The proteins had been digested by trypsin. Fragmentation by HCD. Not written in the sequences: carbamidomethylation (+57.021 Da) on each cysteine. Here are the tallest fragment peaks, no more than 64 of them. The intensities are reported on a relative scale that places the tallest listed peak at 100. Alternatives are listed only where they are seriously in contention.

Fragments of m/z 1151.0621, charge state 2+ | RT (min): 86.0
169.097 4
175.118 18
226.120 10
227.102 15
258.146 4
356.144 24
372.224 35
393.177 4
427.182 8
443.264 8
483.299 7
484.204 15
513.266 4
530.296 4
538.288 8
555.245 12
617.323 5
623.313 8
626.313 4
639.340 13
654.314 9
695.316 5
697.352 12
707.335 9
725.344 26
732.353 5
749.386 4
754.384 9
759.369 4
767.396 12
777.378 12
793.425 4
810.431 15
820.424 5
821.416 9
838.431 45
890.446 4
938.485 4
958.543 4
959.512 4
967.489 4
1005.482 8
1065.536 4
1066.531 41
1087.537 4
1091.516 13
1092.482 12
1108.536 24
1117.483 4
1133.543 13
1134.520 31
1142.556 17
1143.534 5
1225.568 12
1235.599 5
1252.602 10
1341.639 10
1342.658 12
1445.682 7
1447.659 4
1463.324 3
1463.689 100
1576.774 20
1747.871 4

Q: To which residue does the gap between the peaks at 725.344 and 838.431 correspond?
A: The gap amounts to 113.087; the matching residue is leucine or isoleucine (L/I) at residue mass 113.084.

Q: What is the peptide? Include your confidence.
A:
* APEEQGLLPNGEPSQHSSAPQK | 99%

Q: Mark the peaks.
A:
y3+	372.224
y4+	443.264
y5+	530.296
y6+	617.323
y7+	754.384
y10+	1066.531
y12+	1252.602
y14+	1463.689
y14++	732.353
y15+	1576.774
b2+	169.097
b4+	427.182
b5+	555.245
b7+	725.344
b8+	838.431
b12+	1235.599
y2-NH3+	258.146
y5-NH3+	513.266
y14-H2O+	1445.682
b7-H2O+	707.335
b8-H2O+	820.424
b8-NH3+	821.416
b20-NH3++	1005.482
a7+	697.352
a8+	810.431
prec-NH3++	1142.556
int. PQ	226.120
int. PE	227.102
int. PEE	356.144
int. PEEQ	484.204
int. PEEQGL	654.314

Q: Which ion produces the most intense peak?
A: The annotation at m/z 1463.689 is y14+, which stands for the last 14 residues (PNGEPSQHSSAPQK), charge 1+.

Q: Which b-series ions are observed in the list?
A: b2, b4, b5, b7, b8 and b12.

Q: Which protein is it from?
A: Actin filament-associated protein 1-like 2 (AFAP1L2, Q8N4X5), residues 74 to 95.

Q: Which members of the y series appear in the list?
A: y3, y4, y5, y6, y7, y10, y12, y14 and y15.